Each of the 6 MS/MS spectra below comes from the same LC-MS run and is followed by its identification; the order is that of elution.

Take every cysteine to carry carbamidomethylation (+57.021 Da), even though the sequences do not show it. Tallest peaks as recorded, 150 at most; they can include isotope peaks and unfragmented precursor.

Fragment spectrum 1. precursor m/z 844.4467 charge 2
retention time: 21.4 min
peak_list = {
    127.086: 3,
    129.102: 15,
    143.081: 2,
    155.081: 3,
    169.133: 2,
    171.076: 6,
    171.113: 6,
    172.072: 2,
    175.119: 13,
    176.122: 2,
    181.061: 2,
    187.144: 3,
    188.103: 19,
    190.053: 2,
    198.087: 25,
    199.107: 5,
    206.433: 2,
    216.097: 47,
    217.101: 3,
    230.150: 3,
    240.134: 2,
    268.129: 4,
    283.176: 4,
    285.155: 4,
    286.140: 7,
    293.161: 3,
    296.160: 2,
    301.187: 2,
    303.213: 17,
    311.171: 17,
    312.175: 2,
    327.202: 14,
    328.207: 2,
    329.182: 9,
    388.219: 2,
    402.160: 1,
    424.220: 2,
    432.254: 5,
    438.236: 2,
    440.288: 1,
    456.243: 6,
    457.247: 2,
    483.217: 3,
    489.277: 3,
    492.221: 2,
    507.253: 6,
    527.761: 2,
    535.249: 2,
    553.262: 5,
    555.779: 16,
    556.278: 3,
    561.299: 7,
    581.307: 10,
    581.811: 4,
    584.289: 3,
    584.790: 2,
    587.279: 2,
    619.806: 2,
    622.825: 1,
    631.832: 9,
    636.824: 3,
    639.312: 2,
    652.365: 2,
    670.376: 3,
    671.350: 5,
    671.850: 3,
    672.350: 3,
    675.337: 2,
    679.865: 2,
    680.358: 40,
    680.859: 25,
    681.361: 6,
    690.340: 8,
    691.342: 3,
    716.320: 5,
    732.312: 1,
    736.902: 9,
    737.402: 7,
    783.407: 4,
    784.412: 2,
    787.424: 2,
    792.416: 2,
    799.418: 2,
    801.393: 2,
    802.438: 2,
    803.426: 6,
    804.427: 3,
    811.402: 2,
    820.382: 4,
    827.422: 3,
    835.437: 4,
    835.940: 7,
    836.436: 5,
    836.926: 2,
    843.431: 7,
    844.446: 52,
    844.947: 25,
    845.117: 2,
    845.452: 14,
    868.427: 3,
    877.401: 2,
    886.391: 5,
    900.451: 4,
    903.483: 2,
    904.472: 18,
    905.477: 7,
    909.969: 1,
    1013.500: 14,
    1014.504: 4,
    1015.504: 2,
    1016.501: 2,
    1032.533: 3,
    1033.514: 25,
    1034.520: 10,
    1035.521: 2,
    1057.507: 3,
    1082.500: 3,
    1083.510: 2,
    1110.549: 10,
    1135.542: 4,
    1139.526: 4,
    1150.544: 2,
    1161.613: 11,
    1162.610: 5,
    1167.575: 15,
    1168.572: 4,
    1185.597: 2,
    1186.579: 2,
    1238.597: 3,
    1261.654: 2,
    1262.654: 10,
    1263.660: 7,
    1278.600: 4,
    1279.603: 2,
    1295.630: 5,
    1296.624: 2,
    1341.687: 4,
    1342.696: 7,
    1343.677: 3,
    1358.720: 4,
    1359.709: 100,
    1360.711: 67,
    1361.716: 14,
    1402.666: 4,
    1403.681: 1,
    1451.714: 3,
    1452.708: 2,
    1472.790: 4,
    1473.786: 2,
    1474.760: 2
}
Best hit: NTLPTKETIEQ(+0.98)EKR - very strong, 99%
Intensity explained: 71%; From protein: Thymosin beta-10 (TMSB10, P63313); Stretches of unproven order: none
Fragment assignments: 175.119 [y1]; 303.213 [y2]; 432.254 [y3]; 561.299 [y4]; 690.340 [y5]; 803.426 [y6]; 904.472 [y7]; 1033.514 [y8]; 1161.613 [y9]; 581.307 [y9²⁺]; 1262.654 [y10]; 631.832 [y10²⁺]; 1359.709 [y11]; 680.358 [y11²⁺]; 1472.790 [y12]; 736.902 [y12²⁺]; 787.424 [y13²⁺]; 216.097 [b2]; 329.182 [b3]; 622.825 [y10-H2O²⁺]; 1341.687 [y11-H2O]; 671.350 [y11-H2O²⁺]; 198.087 [b2-H2O]; 311.171 [b3-H2O]; 188.103 [a2]; 301.187 [a3]; 835.437 [parent-H2O²⁺]; 844.446 [parent²⁺]; 171.113 [int(PT-CO)]; 199.107 [int(PT)]; 230.150 [int(TK)]; 327.202 [int(PTK)]; 440.288 [int(LPTK)]; 456.243 [int(PTKE)]; 670.376 [int(PTKETI)]; 176.122 [y1 isotope]; 217.101 [b2 isotope]; 312.175 [b3-H2O isotope]; 328.207 [int(PTK) isotope]; 457.247 [int(PTKE) isotope]; 581.811 [y9²⁺ isotope]; 671.850 [y11-H2O²⁺ isotope]; 672.350 [y11-H2O²⁺ 2nd isotope]; 680.859 [y11²⁺ isotope]; 681.361 [y11²⁺ 2nd isotope]; 691.342 [y5 isotope]; 737.402 [y12²⁺ isotope]; 804.427 [y6 isotope]; 835.940 [parent-H2O²⁺ isotope]; 836.436 [parent-H2O²⁺ 2nd isotope]; 844.947 [parent²⁺ isotope]; 845.452 [parent²⁺ 2nd isotope]; 905.477 [y7 isotope]; 1034.520 [y8 isotope]; 1035.521 [y8 2nd isotope]; 1162.610 [y9 isotope]; 1263.660 [y10 isotope]; 1360.711 [y11 isotope]; 1361.716 [y11 2nd isotope]; 1473.786 [y12 isotope]

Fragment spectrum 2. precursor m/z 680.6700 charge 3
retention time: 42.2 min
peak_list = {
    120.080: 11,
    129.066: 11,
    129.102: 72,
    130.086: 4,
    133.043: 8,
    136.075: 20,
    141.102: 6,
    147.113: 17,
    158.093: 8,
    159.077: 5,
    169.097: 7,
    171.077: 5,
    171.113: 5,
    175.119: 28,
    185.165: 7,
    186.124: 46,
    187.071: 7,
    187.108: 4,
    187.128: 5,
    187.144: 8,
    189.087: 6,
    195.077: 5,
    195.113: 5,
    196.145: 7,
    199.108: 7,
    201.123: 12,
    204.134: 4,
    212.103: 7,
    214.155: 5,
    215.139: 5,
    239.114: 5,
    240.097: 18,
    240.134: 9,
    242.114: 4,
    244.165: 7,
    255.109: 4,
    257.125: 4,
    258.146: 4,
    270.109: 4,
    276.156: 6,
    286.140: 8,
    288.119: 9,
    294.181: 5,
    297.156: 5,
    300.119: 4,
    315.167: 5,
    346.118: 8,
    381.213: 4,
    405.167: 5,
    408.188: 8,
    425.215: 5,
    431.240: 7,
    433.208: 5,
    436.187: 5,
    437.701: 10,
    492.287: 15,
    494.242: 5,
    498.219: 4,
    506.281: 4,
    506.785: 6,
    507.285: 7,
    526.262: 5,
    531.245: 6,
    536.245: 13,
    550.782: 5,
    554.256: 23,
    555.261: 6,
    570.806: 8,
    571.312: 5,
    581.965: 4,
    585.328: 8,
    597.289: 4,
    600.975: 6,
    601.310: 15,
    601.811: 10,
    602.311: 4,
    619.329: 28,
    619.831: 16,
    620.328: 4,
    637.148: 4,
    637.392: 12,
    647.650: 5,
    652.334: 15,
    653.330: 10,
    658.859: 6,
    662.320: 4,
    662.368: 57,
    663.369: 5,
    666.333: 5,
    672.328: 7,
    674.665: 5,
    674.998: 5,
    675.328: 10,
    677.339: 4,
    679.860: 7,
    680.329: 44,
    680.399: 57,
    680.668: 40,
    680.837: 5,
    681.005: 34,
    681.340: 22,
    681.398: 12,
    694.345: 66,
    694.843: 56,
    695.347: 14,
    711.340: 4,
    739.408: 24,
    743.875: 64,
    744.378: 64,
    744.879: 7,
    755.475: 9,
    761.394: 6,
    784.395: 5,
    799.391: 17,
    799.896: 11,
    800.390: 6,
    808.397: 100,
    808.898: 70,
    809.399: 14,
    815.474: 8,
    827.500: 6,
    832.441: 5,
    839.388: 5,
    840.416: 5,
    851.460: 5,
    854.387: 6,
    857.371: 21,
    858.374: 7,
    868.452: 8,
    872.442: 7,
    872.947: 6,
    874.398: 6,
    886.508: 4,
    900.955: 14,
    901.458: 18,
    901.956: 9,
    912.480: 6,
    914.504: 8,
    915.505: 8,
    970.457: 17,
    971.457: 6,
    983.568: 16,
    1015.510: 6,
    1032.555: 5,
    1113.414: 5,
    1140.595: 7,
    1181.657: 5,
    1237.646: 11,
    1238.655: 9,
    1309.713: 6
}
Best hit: (-17.03)-QQGKEVGETLLYYGCRR - very strong, 99%
Intensity explained: 51%; From protein: NADPH--cytochrome P450 reductase (POR, P16435); Stretches of unproven order: Q1-Q2, G7-E8, Y13-R16
Fragment assignments: 175.119 [y1]; 711.340 [y5]; 874.398 [y6]; 437.701 [y6²⁺]; 494.242 [y7²⁺]; 550.782 [y8²⁺]; 601.310 [y9²⁺]; 694.345 [y11²⁺]; 743.875 [y12²⁺]; 808.397 [y13²⁺]; 872.442 [y14²⁺]; 581.965 [y14³⁺]; 900.955 [y15²⁺]; 600.975 [y15³⁺]; 240.097 [b2]; 425.215 [b4]; 554.256 [b5]; 839.388 [b8]; 158.093 [y1-NH3]; 531.245 [y4-NH3]; 857.371 [y6-NH3]; 970.457 [y7-NH3]; 799.391 [y13-H2O²⁺]; 408.188 [b4-NH3]; 536.245 [b5-H2O]; 212.103 [a2]; 526.262 [a5]; 674.665 [parent-H2O³⁺]; 680.668 [parent³⁺]; 270.109 [int(GET-H2O)]; 286.140 [int(EVG)]; 288.119 [int(GET)]; 297.156 [int(GKE-H2O)]; 315.167 [int(GKE)]; 133.043 [Imm-C(cam)]; 136.075 [Imm-Y]; 555.261 [b5 isotope]; 601.811 [y9²⁺ isotope]; 602.311 [y9²⁺ 2nd isotope]; 674.998 [parent-H2O³⁺ isotope]; 675.328 [parent-H2O³⁺ 2nd isotope]; 681.005 [parent³⁺ isotope]; 681.340 [parent³⁺ 2nd isotope]; 694.843 [y11²⁺ isotope]; 695.347 [y11²⁺ 2nd isotope]; 744.378 [y12²⁺ isotope]; 744.879 [y12²⁺ 2nd isotope]; 799.896 [y13-H2O²⁺ isotope]; 808.898 [y13²⁺ isotope]; 809.399 [y13²⁺ 2nd isotope]; 858.374 [y6-NH3 isotope]; 872.947 [y14²⁺ isotope]; 901.458 [y15²⁺ isotope]; 901.956 [y15²⁺ 2nd isotope]; 971.457 [y7-NH3 isotope]

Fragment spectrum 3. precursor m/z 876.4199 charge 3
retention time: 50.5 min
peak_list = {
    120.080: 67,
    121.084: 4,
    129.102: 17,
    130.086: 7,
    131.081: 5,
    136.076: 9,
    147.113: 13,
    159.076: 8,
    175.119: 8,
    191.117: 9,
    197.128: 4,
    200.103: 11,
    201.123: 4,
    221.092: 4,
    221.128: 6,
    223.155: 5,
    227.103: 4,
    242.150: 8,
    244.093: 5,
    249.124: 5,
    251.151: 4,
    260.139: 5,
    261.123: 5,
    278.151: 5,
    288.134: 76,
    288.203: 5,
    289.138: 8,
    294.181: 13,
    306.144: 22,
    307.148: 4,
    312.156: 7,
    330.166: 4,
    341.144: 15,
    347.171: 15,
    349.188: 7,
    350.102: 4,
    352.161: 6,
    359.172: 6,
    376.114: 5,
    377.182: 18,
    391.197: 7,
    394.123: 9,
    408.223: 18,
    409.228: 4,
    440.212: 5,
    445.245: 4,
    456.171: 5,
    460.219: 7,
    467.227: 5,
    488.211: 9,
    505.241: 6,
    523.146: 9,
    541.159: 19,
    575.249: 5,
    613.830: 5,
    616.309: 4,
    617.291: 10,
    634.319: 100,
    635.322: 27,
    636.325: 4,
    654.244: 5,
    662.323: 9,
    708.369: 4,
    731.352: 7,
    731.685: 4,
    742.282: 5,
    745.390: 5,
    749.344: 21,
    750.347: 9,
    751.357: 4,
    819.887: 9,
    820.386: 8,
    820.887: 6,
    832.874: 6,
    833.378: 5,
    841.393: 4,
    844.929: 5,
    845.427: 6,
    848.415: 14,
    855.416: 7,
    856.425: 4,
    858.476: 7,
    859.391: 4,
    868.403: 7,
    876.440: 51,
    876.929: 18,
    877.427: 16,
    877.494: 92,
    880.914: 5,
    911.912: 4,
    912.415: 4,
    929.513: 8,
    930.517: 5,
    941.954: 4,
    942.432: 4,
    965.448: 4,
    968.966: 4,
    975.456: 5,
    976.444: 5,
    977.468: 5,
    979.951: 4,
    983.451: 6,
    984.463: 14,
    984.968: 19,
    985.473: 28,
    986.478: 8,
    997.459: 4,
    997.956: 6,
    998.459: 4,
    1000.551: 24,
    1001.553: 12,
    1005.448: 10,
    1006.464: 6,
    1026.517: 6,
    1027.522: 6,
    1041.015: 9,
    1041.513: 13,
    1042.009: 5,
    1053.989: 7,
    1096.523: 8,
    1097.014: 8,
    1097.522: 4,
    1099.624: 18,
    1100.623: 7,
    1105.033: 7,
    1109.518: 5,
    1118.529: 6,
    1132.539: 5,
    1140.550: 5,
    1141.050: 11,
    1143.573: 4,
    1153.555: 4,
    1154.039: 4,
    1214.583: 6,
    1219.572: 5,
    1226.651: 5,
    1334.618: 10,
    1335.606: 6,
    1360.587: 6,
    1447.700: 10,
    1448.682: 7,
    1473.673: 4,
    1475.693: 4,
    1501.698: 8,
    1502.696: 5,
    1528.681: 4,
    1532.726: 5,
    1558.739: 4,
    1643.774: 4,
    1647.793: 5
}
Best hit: (+42.01)-GTFAQLSELHCDKLHVDPENFK - very strong, 99%
Intensity explained: 39%; Stretches of unproven order: G1-F3, S7-L9, C11-D12, K13-L14, P18-E19
Fragment assignments: 147.113 [y1]; 294.181 [y2]; 408.223 [y3]; 634.319 [y5]; 749.344 [y6]; 848.415 [y7]; 985.473 [y8]; 1226.651 [y10]; 613.830 [y10²⁺]; 1501.698 [y12]; 819.887 [y13²⁺]; 984.463 [y16²⁺]; 1041.015 [y17²⁺]; 1105.033 [y18²⁺]; 1140.550 [y19²⁺]; 129.102 [y1-H2O]; 130.086 [y1-NH3]; 391.197 [y3-NH3]; 616.309 [y5-H2O]; 617.291 [y5-NH3]; 975.456 [y16-H2O²⁺]; 1096.523 [y18-NH3²⁺]; 1109.518 [b10-NH3]; 312.156 [int(VDP)]; 330.166 [int(LSE)]; 341.144 [int(PEN)]; 347.171 [int(FAQ)]; 352.161 [int(HVD)]; 456.171 [int(DPEN)]; 467.227 [int(SELH)]; 488.211 [int(PENF)]; 120.080 [Imm-F]; 121.084 [Imm-F isotope]; 409.228 [y3 isotope]; 635.322 [y5 isotope]; 636.325 [y5 2nd isotope]; 750.347 [y6 isotope]; 820.386 [y13²⁺ isotope]; 820.887 [y13²⁺ 2nd isotope]; 984.968 [y16²⁺ isotope]; 986.478 [y8 isotope]; 1041.513 [y17²⁺ isotope]; 1042.009 [y17²⁺ 2nd isotope]; 1141.050 [y19²⁺ isotope]; 1502.696 [y12 isotope]

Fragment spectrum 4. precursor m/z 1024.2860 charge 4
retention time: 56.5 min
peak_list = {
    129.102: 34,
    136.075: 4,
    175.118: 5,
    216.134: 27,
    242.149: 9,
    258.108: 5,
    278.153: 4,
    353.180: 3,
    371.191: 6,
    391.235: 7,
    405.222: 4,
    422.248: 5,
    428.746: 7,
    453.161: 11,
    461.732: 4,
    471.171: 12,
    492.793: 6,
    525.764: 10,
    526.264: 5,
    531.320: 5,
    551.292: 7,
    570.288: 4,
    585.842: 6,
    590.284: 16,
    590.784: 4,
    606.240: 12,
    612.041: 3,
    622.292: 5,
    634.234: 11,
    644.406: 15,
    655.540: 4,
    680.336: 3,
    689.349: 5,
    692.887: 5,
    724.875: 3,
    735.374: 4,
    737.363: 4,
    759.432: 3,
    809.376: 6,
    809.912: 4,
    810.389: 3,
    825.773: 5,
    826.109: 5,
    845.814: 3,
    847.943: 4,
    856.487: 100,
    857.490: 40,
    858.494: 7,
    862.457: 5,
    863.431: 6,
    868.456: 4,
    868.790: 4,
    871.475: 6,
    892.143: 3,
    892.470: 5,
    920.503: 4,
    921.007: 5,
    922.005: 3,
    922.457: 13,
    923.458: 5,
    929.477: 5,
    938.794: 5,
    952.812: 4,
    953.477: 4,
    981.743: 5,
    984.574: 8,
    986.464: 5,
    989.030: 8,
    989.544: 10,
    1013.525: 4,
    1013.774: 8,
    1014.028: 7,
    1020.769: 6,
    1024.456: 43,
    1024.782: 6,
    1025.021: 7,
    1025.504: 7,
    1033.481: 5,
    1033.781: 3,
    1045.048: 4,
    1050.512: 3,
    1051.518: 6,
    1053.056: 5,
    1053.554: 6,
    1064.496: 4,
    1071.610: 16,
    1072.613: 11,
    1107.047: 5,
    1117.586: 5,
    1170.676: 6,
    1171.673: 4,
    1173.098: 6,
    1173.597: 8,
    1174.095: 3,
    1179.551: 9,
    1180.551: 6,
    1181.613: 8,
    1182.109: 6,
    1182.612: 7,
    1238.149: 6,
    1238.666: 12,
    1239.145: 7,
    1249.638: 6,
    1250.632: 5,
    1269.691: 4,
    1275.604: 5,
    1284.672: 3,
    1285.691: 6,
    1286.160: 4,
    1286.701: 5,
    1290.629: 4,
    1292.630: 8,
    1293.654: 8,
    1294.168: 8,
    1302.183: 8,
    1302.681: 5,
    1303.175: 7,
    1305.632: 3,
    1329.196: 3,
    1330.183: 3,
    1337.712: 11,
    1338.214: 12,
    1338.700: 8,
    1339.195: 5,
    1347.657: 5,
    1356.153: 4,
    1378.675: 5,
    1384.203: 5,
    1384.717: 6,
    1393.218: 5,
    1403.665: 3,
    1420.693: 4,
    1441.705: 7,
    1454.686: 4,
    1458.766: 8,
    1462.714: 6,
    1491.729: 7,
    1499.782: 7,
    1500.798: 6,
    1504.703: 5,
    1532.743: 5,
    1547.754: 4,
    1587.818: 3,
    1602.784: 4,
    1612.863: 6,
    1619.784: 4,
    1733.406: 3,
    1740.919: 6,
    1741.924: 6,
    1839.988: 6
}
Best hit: (+43.01)-KLHEEEIQELQAQIQEQHVQIDVDVSKPDLTAALR - very strong, 99%
Intensity explained: 61%; From protein: Vimentin (VIM, P08670); Stretches of unproven order: K1-H3, T31-L34
Fragment assignments: 175.118 [y1]; 531.320 [y5]; 644.406 [y6]; 759.432 [y7]; 856.487 [y8]; 428.746 [y8²⁺]; 984.574 [y9]; 492.793 [y9²⁺]; 1071.610 [y10]; 1170.676 [y11]; 585.842 [y11²⁺]; 1285.691 [y12]; 692.887 [y13²⁺]; 1499.782 [y14]; 1612.863 [y15]; 1740.919 [y16]; 1839.988 [y17]; 920.503 [y17²⁺]; 989.030 [y18²⁺]; 1053.056 [y19²⁺]; 1117.586 [y20²⁺]; 1181.613 [y21²⁺]; 1238.149 [y22²⁺]; 825.773 [y22³⁺]; 1302.183 [y23²⁺]; 868.456 [y23³⁺]; 1337.712 [y24²⁺]; 892.143 [y24³⁺]; 422.248 [b3]; 551.292 [b4]; 680.336 [b5]; 809.376 [b6]; 922.457 [b7]; 461.732 [b7²⁺]; 1050.512 [b8]; 525.764 [b8²⁺]; 1179.551 [b9]; 590.284 [b9²⁺]; 1292.630 [b10]; 1420.693 [b11]; 1491.729 [b12]; 1619.784 [b13]; 810.389 [b13²⁺]; 1462.714 [b24²⁺]; 862.457 [y16-NH3²⁺]; 1173.098 [y21-NH3²⁺]; 1293.654 [y23-NH3²⁺]; 1329.196 [y24-NH3²⁺]; 1393.218 [y25-NH3²⁺]; 405.222 [b3-NH3]; 1033.481 [b8-NH3]; 1275.604 [b10-NH3]; 1403.665 [b11-NH3]; 737.363 [b12-H2O²⁺]; 1602.784 [b13-NH3]; 216.134 [int(SK)]; 242.149 [int(IQ)]; 258.108 [int(QE)]; 353.180 [int(EIQ-H2O)]; 371.191 [int(EIQ)]; 526.264 [b8²⁺ isotope]; 590.784 [b9²⁺ isotope]; 826.109 [y22³⁺ isotope]; 857.490 [y8 isotope]; 858.494 [y8 2nd isotope]; 868.790 [y23³⁺ isotope]; 892.470 [y24³⁺ isotope]; 921.007 [y17²⁺ isotope]; 923.458 [b7 isotope]; 1053.554 [y19²⁺ isotope]; 1072.613 [y10 isotope]; 1171.673 [y11 isotope]; 1173.597 [y21-NH3²⁺ isotope]; 1174.095 [y21-NH3²⁺ 2nd isotope]; 1180.551 [b9 isotope]; 1182.109 [y21²⁺ isotope]; 1182.612 [y21²⁺ 2nd isotope]; 1286.701 [y12 isotope]; 1302.681 [y23²⁺ isotope]; 1303.175 [y23²⁺ 2nd isotope]; 1338.214 [y24²⁺ isotope]; 1500.798 [y14 isotope]; 1741.924 [y16 isotope]

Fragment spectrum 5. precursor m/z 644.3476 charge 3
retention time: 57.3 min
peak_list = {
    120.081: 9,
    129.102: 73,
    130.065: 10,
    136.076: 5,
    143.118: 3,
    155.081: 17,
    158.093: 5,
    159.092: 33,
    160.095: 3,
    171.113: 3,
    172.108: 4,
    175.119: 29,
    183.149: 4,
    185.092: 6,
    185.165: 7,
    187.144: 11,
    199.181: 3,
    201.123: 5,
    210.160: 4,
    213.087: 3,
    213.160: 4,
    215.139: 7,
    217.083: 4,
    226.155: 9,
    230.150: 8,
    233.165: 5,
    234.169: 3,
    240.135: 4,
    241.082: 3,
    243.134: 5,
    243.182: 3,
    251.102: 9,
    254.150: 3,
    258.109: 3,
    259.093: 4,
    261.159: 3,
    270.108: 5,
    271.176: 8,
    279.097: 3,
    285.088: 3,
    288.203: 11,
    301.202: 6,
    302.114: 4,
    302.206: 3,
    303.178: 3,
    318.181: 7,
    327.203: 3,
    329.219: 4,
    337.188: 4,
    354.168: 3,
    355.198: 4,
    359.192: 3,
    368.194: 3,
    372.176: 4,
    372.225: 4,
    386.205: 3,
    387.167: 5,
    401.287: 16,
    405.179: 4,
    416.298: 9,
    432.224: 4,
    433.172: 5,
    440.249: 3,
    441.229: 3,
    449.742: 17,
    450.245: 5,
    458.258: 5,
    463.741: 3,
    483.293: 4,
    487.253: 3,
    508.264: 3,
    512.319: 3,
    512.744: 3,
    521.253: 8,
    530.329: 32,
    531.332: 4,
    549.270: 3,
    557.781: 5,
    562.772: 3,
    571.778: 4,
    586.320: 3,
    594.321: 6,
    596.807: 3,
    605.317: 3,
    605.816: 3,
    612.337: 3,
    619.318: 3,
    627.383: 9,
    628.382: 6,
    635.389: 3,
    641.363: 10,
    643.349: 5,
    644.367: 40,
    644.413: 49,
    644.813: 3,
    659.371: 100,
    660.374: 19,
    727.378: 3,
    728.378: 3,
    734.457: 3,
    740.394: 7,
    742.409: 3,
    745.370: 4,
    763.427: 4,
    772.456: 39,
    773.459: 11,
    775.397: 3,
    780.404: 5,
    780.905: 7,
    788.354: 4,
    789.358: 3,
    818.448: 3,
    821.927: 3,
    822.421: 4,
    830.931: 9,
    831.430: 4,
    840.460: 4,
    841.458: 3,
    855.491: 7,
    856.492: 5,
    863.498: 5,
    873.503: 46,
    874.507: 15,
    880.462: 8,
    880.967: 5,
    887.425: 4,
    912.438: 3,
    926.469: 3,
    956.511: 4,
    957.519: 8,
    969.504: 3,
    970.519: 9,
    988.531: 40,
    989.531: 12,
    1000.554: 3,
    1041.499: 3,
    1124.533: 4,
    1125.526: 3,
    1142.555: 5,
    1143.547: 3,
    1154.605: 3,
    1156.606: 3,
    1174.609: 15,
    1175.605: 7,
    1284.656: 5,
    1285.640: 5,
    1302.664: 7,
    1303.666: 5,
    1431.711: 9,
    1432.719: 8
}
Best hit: (+43.01)-KVTKEQWDTIEELIR - very strong, 99%
Intensity explained: 58%; From protein: 2,4-dienoyl-CoA reductase [(3E)-enoyl-CoA-producing], mitochondrial (DECR1, Q16698); Stretches of unproven order: none
Fragment assignments: 175.119 [y1]; 288.203 [y2]; 401.287 [y3]; 530.329 [y4]; 659.371 [y5]; 772.456 [y6]; 873.503 [y7]; 988.531 [y8]; 1174.609 [y9]; 1302.664 [y10]; 1431.711 [y11]; 780.404 [y12²⁺]; 830.931 [y13²⁺]; 880.462 [y14²⁺]; 172.108 [b1]; 271.176 [b2]; 372.225 [b3]; 822.421 [b13²⁺]; 158.093 [y1-NH3]; 512.319 [y4-H2O]; 641.363 [y5-H2O]; 855.491 [y7-H2O]; 970.519 [y8-H2O]; 1156.606 [y9-H2O]; 1284.656 [y10-H2O]; 1285.640 [y10-NH3]; 821.927 [y13-H2O²⁺]; 254.150 [b2-NH3]; 355.198 [b3-NH3]; 483.293 [b4-NH3]; 612.337 [b5-NH3]; 740.394 [b6-NH3]; 926.469 [b7-NH3]; 463.741 [b7-NH3²⁺]; 1041.499 [b8-NH3]; 521.253 [b8-NH3²⁺]; 1142.555 [b9-NH3]; 571.778 [b9-NH3²⁺]; 243.182 [a2]; 187.144 [int(TI-CO)]; 201.123 [int(VT)]; 215.139 [int(TI)]; 217.083 [int(DT)]; 230.150 [int(TK)]; 241.082 [int(EE-H2O)]; 243.134 [int(IE)]; 258.109 [int(EQ)]; 259.093 [int(EE)]; 302.114 [int(WD)]; 329.219 [int(VTK)]; 354.168 [int(IEE-H2O)]; 359.192 [int(TKE)]; 368.194 [int(KEQ-H2O)]; 372.176 [int(IEE)]; 386.205 [int(KEQ)]; 458.258 [int(VTKE)]; 487.253 [int(TKEQ)]; 159.092 [Imm-W]; 160.095 [Imm-W isotope]; 531.332 [y4 isotope]; 660.374 [y5 isotope]; 773.459 [y6 isotope]; 780.905 [y12²⁺ isotope]; 831.430 [y13²⁺ isotope]; 856.492 [y7-H2O isotope]; 874.507 [y7 isotope]; 880.967 [y14²⁺ isotope]; 989.531 [y8 isotope]; 1175.605 [y9 isotope]; 1303.666 [y10 isotope]; 1432.719 [y11 isotope]

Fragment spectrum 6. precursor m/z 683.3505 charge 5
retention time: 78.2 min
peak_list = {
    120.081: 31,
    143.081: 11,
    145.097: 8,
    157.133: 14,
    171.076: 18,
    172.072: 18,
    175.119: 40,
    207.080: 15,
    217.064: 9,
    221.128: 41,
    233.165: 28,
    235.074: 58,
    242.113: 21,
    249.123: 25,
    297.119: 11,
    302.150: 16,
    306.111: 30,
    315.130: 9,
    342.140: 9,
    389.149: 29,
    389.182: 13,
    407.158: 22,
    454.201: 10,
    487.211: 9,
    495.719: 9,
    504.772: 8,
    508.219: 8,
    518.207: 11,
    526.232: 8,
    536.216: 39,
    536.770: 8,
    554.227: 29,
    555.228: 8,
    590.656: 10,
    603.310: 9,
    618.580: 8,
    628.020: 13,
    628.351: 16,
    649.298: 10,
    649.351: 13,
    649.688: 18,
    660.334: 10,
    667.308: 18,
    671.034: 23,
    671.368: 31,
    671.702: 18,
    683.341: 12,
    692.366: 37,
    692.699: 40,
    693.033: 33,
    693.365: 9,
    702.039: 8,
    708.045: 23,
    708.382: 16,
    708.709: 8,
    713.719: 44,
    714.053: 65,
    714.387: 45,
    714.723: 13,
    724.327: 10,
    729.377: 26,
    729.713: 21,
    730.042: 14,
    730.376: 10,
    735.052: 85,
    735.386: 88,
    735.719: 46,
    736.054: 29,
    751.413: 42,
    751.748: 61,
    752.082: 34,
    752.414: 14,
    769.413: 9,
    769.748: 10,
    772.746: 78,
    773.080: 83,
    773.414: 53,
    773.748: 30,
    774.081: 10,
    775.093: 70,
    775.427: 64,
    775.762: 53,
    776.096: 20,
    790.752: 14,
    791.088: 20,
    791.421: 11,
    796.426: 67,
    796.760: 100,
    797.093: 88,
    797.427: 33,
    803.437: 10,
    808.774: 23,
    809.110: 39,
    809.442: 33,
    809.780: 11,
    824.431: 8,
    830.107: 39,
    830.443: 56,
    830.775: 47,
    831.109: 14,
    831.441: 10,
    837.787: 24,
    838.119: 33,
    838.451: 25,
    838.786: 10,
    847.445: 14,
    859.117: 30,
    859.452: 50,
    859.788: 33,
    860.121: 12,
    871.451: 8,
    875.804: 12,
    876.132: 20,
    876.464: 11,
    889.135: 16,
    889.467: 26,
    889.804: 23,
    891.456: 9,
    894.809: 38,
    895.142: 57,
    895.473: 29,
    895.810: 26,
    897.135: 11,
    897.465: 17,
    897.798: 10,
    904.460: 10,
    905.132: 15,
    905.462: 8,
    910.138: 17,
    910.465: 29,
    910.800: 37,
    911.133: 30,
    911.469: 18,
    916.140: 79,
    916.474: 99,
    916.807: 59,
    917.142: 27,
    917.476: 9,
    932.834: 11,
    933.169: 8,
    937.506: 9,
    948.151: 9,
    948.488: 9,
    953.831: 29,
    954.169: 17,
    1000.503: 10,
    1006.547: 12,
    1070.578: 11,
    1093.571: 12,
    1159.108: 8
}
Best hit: MSSTFIGNSTAIQELFKRISEQFTAM(+15.99)FRR - very strong, 99%
Intensity explained: 48%; From protein: Tubulin beta-3 chain (TUBB3, Q13509); Stretches of unproven order: M1-S3, L15-E21, Q22-R28
Fragment assignments: 175.119 [y1]; 536.770 [y8²⁺]; 649.351 [y15³⁺]; 692.366 [y16³⁺]; 735.052 [y17³⁺]; 772.746 [y18³⁺]; 796.426 [y19³⁺]; 830.107 [y20³⁺]; 859.117 [y21³⁺]; 897.135 [y22³⁺]; 916.140 [y23³⁺]; 953.831 [y24³⁺]; 306.111 [b3]; 407.158 [b4]; 554.227 [b5]; 667.308 [b6]; 724.327 [b7]; 504.772 [y8-CH4SO²⁺]; 389.149 [b4-H2O]; 536.216 [b5-H2O]; 649.298 [b6-H2O]; 526.232 [a5]; 120.081 [Imm-F]; 555.228 [b5 isotope]; 649.688 [y15³⁺ isotope]; 692.699 [y16³⁺ isotope]; 693.033 [y16³⁺ 2nd isotope]; 693.365 [y16³⁺ 3rd isotope]; 735.386 [y17³⁺ isotope]; 735.719 [y17³⁺ 2nd isotope]; 736.054 [y17³⁺ 3rd isotope]; 773.080 [y18³⁺ isotope]; 773.414 [y18³⁺ 2nd isotope]; 773.748 [y18³⁺ 3rd isotope]; 796.760 [y19³⁺ isotope]; 797.093 [y19³⁺ 2nd isotope]; 797.427 [y19³⁺ 3rd isotope]; 830.443 [y20³⁺ isotope]; 830.775 [y20³⁺ 2nd isotope]; 831.109 [y20³⁺ 3rd isotope]; 859.452 [y21³⁺ isotope]; 859.788 [y21³⁺ 2nd isotope]; 860.121 [y21³⁺ 3rd isotope]; 897.465 [y22³⁺ isotope]; 897.798 [y22³⁺ 2nd isotope]; 916.474 [y23³⁺ isotope]; 916.807 [y23³⁺ 2nd isotope]; 917.142 [y23³⁺ 3rd isotope]; 954.169 [y24³⁺ isotope]

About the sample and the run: Organism: Homo sapiens. Conditions of this sample: clinical group: histologically normal; time: fetal; material: testis; extract: basic reversed-phase peptide fractionation; method: basic reversed-phase fractionation, LTQ Orbitrap Elite; fraction: 06. The peptides come from proteins digested with trypsin. Fragmentation was done with HCD.